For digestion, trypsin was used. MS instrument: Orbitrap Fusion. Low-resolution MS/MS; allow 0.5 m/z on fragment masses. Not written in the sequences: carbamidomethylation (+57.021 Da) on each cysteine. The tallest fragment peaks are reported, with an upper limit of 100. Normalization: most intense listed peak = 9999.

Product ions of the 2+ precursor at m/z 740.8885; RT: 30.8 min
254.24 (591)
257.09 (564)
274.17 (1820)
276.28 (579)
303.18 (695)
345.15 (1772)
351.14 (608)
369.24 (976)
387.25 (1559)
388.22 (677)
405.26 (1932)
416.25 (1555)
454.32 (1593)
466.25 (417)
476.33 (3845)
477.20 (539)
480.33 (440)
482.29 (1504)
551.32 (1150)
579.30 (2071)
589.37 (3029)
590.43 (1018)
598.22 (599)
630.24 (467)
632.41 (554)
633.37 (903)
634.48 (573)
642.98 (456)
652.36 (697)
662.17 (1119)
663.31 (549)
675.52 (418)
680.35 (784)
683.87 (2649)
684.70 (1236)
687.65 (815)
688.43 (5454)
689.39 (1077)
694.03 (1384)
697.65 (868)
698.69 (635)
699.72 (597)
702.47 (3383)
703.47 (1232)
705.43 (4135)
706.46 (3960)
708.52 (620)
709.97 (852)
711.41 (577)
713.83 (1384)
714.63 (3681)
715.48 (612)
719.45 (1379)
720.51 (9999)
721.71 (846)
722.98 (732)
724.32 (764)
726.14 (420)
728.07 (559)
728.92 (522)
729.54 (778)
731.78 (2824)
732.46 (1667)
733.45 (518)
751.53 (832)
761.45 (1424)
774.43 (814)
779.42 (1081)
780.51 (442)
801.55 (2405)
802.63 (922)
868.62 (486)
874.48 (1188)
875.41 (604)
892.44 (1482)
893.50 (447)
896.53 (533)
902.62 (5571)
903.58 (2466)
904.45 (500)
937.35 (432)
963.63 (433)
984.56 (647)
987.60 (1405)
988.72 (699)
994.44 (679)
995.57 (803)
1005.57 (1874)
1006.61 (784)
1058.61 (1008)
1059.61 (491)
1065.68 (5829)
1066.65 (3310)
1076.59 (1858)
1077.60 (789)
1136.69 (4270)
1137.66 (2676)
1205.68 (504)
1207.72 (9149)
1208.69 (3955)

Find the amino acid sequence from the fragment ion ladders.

The precursor m/z of 740.8885 at charge 2+ translates to a neutral mass of 1479.762 Da.

Reading the y ions from the C-terminus, with water plus a proton (19.018) as the start:
y2 276.28: +257.26 = a gap that fits A + W, or C(+57.02) + P, or E + K/Q, or R + T (order open)
y3 405.26: +128.98 = E
y4 476.33: +71.07 = A
y5 589.37: +113.04 = L/I
y6 702.47: +113.10 = L/I
y7 801.55: +99.08 = V
y8 902.62: +101.07 = T
y9 1065.68: +163.06 = Y
y10 1136.69: +71.01 = A
y11 1207.72: +71.03 = A
From the end of the y ladder to the whole peptide (MH+): 273.05 = a gap that fits C(+57.02) + L/I, or S + W (order open)

b ladder (N-terminus first), start = proton (1.007):
b2 274.17: +273.16 = a gap that fits C(+57.02) + L/I, or S + W (order open)
b3 345.15: +70.98 = A
b4 416.25: +71.10 = A
b5 579.30: +163.05 = Y
b6 680.35: +101.05 = T
b7 779.42: +99.07 = V
b8 892.44: +113.02 = L/I
b9 1005.57: +113.13 = L/I
b10 1076.59: +71.02 = A
b11 1205.68: +129.09 = E
MH+ less water exceeds the last b ion by 257.08, corresponding to a gap that fits A + W, or C(+57.02) + P, or E + K/Q, or R + T (order open)

Reading, N- to C-terminus: [gap 273.16]AAYTVLLAE[gap 257.26] (unresolved stretches are given as masses). Read L as L or I.

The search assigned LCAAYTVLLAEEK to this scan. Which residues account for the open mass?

LC(cam) weighs 273.115, for the gap of 273.16.
EK weighs 257.138, for the gap of 257.26.
Its calculated mass is 1479.764 Da, and the precursor gives 1479.762.

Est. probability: 99%
Peak assignments: {"b2": 274.17, "y2": 276.28, "b3": 345.15, "y3-H2O": 387.25, "y3": 405.26, "b4": 416.25, "y4": 476.33, "y4 M+1": 477.20, "a5": 551.32, "b5": 579.30, "y5": 589.37, "y5 M+1": 590.43, "a6": 652.36, "b6": 680.35, "y6": 702.47, "y6 M+1": 703.47, "b7-H2O": 761.45, "b7": 779.42, "b7 M+1": 780.51, "y7": 801.55, "y7 M+1": 802.63, "b8-H2O": 874.48, "b8-H2O M+1": 875.41, "b8": 892.44, "b8 M+1": 893.50, "y8": 902.62, "y8 M+1": 903.58, "b9-H2O": 987.60, "b9-H2O M+1": 988.72, "b9": 1005.57, "b9 M+1": 1006.61, "b10-H2O": 1058.61, "b10-H2O M+1": 1059.61, "y9": 1065.68, "y9 M+1": 1066.65, "b10": 1076.59, "b10 M+1": 1077.60, "y10": 1136.69, "y10 M+1": 1137.66, "b11": 1205.68, "y11": 1207.72, "y11 M+1": 1208.69}